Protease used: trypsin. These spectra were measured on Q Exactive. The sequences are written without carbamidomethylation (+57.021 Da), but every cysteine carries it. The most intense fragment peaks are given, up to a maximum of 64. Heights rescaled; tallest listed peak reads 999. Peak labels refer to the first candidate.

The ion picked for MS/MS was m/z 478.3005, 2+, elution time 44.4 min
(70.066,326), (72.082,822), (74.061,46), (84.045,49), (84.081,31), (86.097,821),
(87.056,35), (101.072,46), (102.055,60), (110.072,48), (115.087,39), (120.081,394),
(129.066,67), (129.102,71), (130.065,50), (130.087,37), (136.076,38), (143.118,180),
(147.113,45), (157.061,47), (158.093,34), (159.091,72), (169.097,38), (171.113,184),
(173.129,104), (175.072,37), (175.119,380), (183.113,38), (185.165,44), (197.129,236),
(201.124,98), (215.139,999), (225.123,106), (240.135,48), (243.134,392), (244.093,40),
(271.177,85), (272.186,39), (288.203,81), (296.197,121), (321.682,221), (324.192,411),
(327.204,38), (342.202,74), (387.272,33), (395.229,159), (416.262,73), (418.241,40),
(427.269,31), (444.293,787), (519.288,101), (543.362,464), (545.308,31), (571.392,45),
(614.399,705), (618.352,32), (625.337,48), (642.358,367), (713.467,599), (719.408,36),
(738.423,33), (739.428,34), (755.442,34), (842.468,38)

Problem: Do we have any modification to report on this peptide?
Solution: Negative.

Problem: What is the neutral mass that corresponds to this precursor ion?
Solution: The value is 954.586 Da, the product of (m/z − 1.00728) and 2.

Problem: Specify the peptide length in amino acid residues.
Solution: Peptide length = 9 residues.

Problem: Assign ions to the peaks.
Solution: {"175.119": "y1", "288.203": "y2", "387.272": "y3", "444.293": "y4", "543.362": "y5", "272.186": "y5++", "614.399": "y6", "713.467": "y7", "243.134": "b2", "342.202": "b3", "158.093": "y1-NH3", "271.177": "y2-NH3", "427.269": "y4-NH3", "225.123": "b2-H2O", "324.192": "b3-H2O", "395.229": "b4-H2O", "102.055": "a1", "215.139": "a2", "143.118": "int. VA-CO", "171.113": "int. VA", "327.204": "int. VAVG", "72.082": "imm. V", "84.045": "imm. E-H2O", "86.097": "imm. L/I"}

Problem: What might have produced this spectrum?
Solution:
  EIVAVGVLR - very high
Looks chimeric with: LSLPELQR [z=2] - b2 201.124, y3 416.262, y4 545.308, y5 642.358, y6 755.442, y7 842.468